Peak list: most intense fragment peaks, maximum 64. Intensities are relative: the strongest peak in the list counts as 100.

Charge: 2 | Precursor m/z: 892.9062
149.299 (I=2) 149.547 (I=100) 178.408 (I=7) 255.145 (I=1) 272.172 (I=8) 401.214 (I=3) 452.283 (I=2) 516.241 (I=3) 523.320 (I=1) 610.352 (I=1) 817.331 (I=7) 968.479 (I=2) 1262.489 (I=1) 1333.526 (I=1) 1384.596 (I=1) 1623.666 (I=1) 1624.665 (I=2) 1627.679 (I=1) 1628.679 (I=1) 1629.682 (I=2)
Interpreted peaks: [(272.172, "y_2"), (401.214, "y_3"), (516.241, "y_4"), (817.331, "y_7"), (1262.489, "y_11"), (1333.526, "y_12"), (452.283, "b_1"), (523.320, "b_2"), (610.352, "b_3"), (968.479, "b_6"), (1384.596, "b_10"), (255.145, "y_2-NH3")]
Match: (tmtpro)-FASWGDGEDDEPR
Confidence: 0.99
Lower-ranked matches: none in contention
Precursor error: +0.3 ppm
Explained intensity: 21%
Species: Homo sapiens
Order not shown by the fragments: W4-D6, G7-D9, P12-R13

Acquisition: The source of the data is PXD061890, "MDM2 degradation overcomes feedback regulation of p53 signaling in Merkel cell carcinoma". The material is from Homo sapiens. The enzyme used for digestion was trypsin. Peptides were fragmented with HCD and the spectra were recorded on Orbitrap Fusion Lumos.